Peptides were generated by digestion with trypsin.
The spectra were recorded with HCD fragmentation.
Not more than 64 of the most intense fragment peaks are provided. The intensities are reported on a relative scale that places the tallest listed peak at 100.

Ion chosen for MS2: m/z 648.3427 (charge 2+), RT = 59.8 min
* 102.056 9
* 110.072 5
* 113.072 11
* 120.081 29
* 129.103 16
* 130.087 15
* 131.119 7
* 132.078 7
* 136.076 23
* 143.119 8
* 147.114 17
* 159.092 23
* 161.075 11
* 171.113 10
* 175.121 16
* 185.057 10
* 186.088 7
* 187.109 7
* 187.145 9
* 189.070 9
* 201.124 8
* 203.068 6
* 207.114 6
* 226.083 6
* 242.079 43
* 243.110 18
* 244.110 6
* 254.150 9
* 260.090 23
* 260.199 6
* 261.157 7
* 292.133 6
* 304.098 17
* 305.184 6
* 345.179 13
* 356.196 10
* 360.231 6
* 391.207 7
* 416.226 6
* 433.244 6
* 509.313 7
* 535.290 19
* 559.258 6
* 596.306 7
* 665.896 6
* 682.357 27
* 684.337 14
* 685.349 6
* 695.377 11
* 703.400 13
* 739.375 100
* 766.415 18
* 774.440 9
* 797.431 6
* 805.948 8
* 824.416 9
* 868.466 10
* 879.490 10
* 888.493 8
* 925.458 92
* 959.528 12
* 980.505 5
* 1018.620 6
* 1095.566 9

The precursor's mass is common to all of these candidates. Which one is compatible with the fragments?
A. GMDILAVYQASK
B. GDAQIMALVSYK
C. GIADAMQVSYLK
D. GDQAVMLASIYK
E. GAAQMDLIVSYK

Answer: A
Counting the matched b and y ions gives 8 for A, 1 for B, 5 for C, 1 for D and 1 for E.

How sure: confident
Interpreted peaks:
y1-18: 129.103
y1-17: 130.087
immonium Y: 136.076
y1: 147.114
a2: 161.075
b2: 189.070
b3: 304.098
y3: 305.184
y4: 433.244
y5: 596.306
b7-18: 682.357
y6: 695.377
y7: 766.415